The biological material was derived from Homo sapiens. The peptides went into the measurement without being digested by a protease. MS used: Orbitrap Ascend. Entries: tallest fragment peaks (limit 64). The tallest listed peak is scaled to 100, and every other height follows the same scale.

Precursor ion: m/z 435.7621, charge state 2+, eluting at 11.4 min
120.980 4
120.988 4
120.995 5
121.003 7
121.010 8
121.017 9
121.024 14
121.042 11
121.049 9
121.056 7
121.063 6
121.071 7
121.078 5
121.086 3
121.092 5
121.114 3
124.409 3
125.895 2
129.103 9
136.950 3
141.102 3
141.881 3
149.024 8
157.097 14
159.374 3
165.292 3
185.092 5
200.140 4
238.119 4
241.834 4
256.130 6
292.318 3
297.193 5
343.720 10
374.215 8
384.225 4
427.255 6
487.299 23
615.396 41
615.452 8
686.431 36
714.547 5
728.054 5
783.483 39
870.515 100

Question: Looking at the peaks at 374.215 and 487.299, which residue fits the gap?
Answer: Subtraction gives 113.084, which matches the residue mass of leucine or isoleucine (L/I) (113.084).

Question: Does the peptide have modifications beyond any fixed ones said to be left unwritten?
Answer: No reportable modification.

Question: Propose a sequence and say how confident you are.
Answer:
1) SPAKIQRA (confidence 0.99)

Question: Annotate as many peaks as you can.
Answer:
a2	157.10
b2	185.09
int. AK	200.14
b3-H2O	238.12
b3	256.13
int. PAK	297.19
y6(2+)	343.72
y3	374.22
b4	384.23
y4	487.30
y5	615.40
y6	686.43
y7	783.48
precursor	870.52

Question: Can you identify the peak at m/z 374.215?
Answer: mz=374.215; ion=y3; description=the last 3 residues (QRA), charge 1+

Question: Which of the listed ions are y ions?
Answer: y3, y4, y5, y6 and y7.

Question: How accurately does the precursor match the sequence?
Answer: Calculated m/z: 435.7614; error: +1.5 ppm.

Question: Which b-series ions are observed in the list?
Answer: b2, b3 and b4.